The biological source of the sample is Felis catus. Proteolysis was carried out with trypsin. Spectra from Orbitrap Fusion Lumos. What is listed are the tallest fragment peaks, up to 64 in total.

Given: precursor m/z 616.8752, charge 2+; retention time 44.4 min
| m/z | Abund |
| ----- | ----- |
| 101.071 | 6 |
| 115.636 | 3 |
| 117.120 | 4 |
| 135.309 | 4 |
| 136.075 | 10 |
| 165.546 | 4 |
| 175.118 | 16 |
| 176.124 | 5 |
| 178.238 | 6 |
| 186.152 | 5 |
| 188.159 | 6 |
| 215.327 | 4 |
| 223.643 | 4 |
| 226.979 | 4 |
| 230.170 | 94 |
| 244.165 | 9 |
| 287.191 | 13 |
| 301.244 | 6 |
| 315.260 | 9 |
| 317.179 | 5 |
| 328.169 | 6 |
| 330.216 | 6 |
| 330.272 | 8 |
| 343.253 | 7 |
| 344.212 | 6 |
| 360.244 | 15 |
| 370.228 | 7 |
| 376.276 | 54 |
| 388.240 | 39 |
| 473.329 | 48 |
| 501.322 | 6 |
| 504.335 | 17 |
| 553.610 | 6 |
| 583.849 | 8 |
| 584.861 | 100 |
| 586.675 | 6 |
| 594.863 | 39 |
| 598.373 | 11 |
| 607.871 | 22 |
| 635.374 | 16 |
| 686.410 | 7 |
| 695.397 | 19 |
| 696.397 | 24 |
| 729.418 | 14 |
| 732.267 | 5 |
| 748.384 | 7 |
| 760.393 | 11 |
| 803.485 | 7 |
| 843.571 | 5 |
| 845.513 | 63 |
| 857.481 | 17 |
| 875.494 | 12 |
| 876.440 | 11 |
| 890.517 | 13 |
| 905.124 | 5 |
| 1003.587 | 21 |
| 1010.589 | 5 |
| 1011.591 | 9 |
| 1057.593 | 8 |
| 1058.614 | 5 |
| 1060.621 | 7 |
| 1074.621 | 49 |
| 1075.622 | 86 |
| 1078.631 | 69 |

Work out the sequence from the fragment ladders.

In neutral form, the 2+ precursor at m/z 616.8752 has a mass of 1231.736 Da.

Stepping through the y ions from the C-terminus, beginning from water plus a proton (19.018):
y1 376.276: +357.258 = K(+229.16)
y2 504.335: +128.059 = Q
y3 635.374: +131.039 = M
y5 845.513: +210.139 = a mass that would fit L/I + P
What remains between the final y ion and the whole peptide (MH+)? 387.23 = a mass that would fit A + S, or G + T, after taking off the terminal +229.16

Take a proton (1.007) as the start and read the b series from the N-terminus:
b1 287.191: +286.184 = G with the terminal +229.16
b2 388.240: +101.049 = T
b4 598.373: +210.133 = a mass that would fit L/I + P
b5 729.418: +131.045 = M
b6 857.481: +128.063 = Q
Difference between MH+ less water and the last b ion: 357.25 = K(+229.16)

That gives [TMT6plex]-GT[210.133 Da]MQK[TMT6plex]; these steps do not settle the rest.

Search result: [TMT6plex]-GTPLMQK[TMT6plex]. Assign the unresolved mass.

- PL: calculated 210.137, observed 210.133
Its calculated mass is 1231.736 Da, and the precursor gives 1231.736.

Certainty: high
Interpreted peaks: y1 (376.28), y2 (504.34), y3 (635.37), y5 (845.51), b1 (287.19), b2 (388.24), b4 (598.37), b5 (729.42), b6 (857.48), b2-H2O (370.23), a2 (360.24), p-H2O++ (607.87), imm(Q) (101.07), cleaved tag (230.17)